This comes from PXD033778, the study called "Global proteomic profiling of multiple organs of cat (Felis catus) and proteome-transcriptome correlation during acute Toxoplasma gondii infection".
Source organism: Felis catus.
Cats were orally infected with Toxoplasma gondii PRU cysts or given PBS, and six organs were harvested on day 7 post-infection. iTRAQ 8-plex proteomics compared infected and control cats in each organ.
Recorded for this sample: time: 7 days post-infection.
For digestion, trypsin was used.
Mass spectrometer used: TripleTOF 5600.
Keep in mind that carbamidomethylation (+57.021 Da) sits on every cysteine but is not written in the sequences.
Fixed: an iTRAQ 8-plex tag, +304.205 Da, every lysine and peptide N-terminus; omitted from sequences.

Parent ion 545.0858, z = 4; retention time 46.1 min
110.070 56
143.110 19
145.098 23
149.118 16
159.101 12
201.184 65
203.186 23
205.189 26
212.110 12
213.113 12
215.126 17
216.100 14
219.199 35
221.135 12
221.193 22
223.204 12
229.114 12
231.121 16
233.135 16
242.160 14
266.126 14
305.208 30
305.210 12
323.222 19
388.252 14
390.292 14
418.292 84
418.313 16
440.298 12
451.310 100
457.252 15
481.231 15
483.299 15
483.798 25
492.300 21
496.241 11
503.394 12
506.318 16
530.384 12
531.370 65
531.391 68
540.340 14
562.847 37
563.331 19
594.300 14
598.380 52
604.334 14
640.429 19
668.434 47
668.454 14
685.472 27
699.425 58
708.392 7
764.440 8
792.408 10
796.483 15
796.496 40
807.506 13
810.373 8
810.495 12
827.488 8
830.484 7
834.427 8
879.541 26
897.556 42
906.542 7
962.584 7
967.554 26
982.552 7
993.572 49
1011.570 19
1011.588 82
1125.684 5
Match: LIHQTNLILQTFK (confidence 99%)
Modified residues: only the fixed ones; Chemical formula: C87[13C]14H169N25[15N]2O25; Share of listed intensity explained: 46%; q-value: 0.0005; Species: Felis catus; Measured neutral mass: 2176.314 Da; Order not shown by the fragments: none
Peak labels: 110.070 imm. H, 266.126 internal HQ, 305.210 tag ion, 418.292 b1, 451.310 y1, 503.394 a2, 531.391 b2, 562.847 b7²⁺, 598.380 y2, 640.429 a3, 668.434 b3, 699.425 y3, 796.496 b4, 827.488 y4, 879.541 b5-H2O, 897.556 b5, 993.572 b6-H2O, 1011.588 b6